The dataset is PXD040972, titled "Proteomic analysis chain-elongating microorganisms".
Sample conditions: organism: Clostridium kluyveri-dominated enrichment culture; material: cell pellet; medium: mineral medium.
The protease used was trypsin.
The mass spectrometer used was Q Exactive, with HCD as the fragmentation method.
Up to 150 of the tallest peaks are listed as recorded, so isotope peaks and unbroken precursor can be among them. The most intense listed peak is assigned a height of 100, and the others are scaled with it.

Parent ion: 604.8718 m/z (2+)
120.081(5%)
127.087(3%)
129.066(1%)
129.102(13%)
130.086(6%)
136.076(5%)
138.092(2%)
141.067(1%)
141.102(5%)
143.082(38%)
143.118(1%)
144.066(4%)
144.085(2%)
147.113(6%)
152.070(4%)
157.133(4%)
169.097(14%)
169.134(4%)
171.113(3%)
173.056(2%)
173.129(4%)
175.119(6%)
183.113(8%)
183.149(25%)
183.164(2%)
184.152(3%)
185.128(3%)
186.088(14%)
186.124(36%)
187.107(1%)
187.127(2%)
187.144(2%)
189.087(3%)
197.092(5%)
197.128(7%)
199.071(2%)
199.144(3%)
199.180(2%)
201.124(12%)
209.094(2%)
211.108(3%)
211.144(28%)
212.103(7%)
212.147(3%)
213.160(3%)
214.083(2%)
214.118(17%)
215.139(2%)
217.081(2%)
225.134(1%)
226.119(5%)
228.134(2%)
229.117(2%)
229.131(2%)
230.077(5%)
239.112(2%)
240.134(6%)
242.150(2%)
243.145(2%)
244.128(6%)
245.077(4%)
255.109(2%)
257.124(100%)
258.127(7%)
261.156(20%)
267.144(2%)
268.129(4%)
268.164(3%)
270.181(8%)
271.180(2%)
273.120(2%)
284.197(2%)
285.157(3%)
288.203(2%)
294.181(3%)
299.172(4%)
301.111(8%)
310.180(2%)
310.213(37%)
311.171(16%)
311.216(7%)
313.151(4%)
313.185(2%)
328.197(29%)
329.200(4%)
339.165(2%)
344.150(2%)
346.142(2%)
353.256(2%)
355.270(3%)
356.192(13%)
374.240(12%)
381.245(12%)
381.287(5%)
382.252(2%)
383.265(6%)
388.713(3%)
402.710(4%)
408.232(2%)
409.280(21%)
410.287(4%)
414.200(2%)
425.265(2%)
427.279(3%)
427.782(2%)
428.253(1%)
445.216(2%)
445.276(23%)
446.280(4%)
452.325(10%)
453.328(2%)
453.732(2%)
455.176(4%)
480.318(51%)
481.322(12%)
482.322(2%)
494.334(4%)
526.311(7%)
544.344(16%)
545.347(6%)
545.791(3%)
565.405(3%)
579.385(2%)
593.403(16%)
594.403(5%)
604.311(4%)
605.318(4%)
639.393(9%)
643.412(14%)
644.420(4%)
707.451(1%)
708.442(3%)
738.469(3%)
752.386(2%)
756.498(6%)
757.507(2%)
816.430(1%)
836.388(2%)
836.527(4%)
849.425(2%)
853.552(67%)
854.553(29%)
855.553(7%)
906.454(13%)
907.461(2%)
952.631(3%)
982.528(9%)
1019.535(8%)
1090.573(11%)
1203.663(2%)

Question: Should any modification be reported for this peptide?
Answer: No, none to report.

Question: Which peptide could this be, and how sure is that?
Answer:
- AANVPIVVAINK: confident, 99%

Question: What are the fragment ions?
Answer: 129.102: y1-H2O, 130.086: y1-NH3, 143.082: b2, 144.085: b2 13C, 147.113: y1, 229.131: a3, 239.112: b3-H2O, 243.145: y2-H2O, 244.128: y2-NH3, 257.124: b3, 258.127: b3 13C, 261.156: y2, 270.181: int VVA, 284.197: int VAI, 285.157: int ANV, 299.172: int AIN, 310.213: int VPI, 311.171: int NVP, 311.216: int VPI 13C, 328.197: a4, 329.200: a4 13C, 339.165: b4-NH3, 356.192: b4, 374.240: y3, 383.265: int IVVA, 409.280: int VPIV, 410.287: int VPIV 13C, 427.279: y8²⁺, 427.782: y8²⁺ 13C, 428.253: y4-NH3, 445.276: y4, 446.280: y4 13C, 480.318: int PIVVA, 481.322: int PIVVA 13C, 482.322: int PIVVA 13C2, 544.344: y5, 545.347: y5 13C, 593.403: int PIVVAI, 594.403: int PIVVAI 13C, 643.412: y6, 644.420: y6 13C, 756.498: y7, 757.507: y7 13C, 836.527: y8-NH3, 853.552: y8, 854.553: y8 13C, 855.553: y8 13C2